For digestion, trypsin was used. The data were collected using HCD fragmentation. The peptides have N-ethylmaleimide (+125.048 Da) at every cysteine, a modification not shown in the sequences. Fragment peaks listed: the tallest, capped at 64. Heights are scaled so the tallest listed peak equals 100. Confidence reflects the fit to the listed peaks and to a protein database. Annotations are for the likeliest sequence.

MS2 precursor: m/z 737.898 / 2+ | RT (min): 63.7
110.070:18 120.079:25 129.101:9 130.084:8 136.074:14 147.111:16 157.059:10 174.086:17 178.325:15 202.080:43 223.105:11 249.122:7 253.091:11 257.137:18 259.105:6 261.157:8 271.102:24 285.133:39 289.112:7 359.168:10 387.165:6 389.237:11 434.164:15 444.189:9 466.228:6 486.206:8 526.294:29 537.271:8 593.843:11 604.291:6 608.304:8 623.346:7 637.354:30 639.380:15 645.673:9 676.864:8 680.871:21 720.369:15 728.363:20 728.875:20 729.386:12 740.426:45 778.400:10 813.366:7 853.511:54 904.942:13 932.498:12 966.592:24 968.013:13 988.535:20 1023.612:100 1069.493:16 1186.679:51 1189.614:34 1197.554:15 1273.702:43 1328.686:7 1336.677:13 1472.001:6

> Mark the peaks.
- y1+, 147.111
- y3+, 389.237
- y4+, 526.294
- y5+, 639.380
- y6+, 740.426
- y7+, 853.511
- y8+, 966.592
- y9+, 1023.612
- y10+, 1186.679
- y10++, 593.843
- y11+, 1273.702
- y11++, 637.354
- y12++, 680.871
- b2+, 202.080
- b3+, 289.112
- b12+, 1328.686
- y1-H2O+, 129.101
- y1-NH3+, 130.084
- b3-H2O+, 271.102
- b4-H2O+, 434.164
- a2+, 174.086
- precursor-NH3++, 729.386
- imm(H), 110.070
- imm(Y), 136.074

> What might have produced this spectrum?
1. NSSYGLLTLHLEK, 99%